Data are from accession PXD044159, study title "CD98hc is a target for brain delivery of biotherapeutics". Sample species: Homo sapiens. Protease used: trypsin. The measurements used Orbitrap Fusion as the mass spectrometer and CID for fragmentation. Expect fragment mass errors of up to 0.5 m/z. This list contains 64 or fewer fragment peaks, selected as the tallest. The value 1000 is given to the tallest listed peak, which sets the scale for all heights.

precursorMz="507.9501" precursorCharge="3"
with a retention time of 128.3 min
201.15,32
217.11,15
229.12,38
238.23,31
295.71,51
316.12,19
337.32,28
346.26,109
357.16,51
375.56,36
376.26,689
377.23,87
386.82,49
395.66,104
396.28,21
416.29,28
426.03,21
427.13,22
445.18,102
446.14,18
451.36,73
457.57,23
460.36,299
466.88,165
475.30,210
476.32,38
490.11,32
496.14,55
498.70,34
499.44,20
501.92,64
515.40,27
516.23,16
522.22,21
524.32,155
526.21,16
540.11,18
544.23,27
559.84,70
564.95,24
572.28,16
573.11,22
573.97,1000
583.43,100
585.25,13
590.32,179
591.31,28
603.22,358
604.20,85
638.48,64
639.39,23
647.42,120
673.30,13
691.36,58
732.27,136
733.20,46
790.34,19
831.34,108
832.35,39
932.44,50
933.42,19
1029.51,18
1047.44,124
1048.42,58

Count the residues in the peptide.
A total of 11 residues.

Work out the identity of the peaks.
y1 at 376.26, y2 at 475.30, y2++ at 238.23, y3 at 590.32, y3++ at 295.71, y4 at 691.36, y4++ at 346.26, y5++ at 395.66, y6++ at 460.36, y8++ at 583.43, y9++ at 647.42, b2 at 229.12, b3 at 357.16, b5 at 603.22, b6 at 732.27, b7 at 831.34, b7++ at 416.29, b8 at 932.44, b8++ at 466.88, b9 at 1047.44, b9++ at 524.32, b10++ at 573.97, a2 at 201.15, y1 M+1 at 377.23, y2 M+1 at 476.32, y3 M+1 at 591.31, b5 M+1 at 604.20, b6 M+1 at 733.20, b7 M+1 at 832.35, b8 M+1 at 933.42, b9 M+1 at 1048.42

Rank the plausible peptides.
* DLQFVEVTDVK[+229.1629] (high)

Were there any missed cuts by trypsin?
Zero.

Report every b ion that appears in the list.
b2, b3, b5, b6, b7, b8, b9 and b10.